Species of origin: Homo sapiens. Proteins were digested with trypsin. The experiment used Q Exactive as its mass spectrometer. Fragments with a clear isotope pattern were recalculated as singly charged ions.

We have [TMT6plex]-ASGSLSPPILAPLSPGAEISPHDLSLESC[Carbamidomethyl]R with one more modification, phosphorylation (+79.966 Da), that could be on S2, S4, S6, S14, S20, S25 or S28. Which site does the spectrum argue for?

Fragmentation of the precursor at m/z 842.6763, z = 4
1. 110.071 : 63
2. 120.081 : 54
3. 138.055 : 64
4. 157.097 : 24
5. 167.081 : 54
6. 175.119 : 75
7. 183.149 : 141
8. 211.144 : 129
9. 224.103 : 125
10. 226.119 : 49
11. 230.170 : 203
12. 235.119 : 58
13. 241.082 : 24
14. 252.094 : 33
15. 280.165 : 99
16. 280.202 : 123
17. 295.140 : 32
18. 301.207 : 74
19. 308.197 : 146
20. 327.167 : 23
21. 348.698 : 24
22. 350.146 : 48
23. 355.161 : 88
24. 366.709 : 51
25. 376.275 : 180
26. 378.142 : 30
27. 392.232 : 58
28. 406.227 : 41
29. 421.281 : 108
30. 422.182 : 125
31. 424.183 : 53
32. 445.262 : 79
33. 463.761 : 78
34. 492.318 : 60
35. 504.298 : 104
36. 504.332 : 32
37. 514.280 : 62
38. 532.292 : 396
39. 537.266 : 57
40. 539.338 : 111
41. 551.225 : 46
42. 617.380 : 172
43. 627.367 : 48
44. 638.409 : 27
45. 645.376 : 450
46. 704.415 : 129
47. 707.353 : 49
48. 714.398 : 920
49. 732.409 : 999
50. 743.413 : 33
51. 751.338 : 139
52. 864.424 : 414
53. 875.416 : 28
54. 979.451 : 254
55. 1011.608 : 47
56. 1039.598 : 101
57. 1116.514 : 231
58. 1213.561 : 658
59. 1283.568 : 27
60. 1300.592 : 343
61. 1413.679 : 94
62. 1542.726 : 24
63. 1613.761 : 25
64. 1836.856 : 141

Checked against y(11) at 1300.592, y(12) at 1413.679 and y(14) at 1613.761: S14 fits, no fit for S20. The ions b(6) at 732.409 and b(9) at 1039.598 fit S14 and not S6. S14 fits b(4) at 532.292, b(5) at 645.376 and b(6) at 732.409; the alternative, S4, fails to. The site of modification is S14; the peptide is [TMT6plex]-ASGSLSPPILAPLS[Phospho]PGAEISPHDLSLESC[Carbamidomethyl]R.

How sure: confident, 99%
Peaks accounted for:
mz,ion
175.119,y(1)
422.182,y(3)
551.225,y(4)
751.338,y(6)
864.424,y(7)
979.451,y(8)
1116.514,y(9)
1213.561,y(10)
1300.592,y(11)
1413.679,y(12)
1542.726,y(13)
1613.761,y(14)
301.207,b(1)
445.262,b(3)
532.292,b(4)
645.376,b(5)
732.409,b(6)
1039.598,b(9)
1283.568,y(11)-17
875.416,y(16)-18^2
1836.856,y(17)-98
514.280,b(4)-18
627.367,b(5)-18
714.398,b(6)-18
504.298,a(4)
617.380,a(5)
704.415,a(6)
1011.608,a(9)
183.149,int(PI-28)
211.144,int(PI)
226.119,int(PGA)
235.119,int(PH)
308.197,int(PPI)
350.146,int(PHD)
355.161,int(PGAE)
378.142,int(PLS[Phospho])
421.281,int(PPIL)
492.318,int(PPILA)
110.071,imm(H)
230.170,tag ion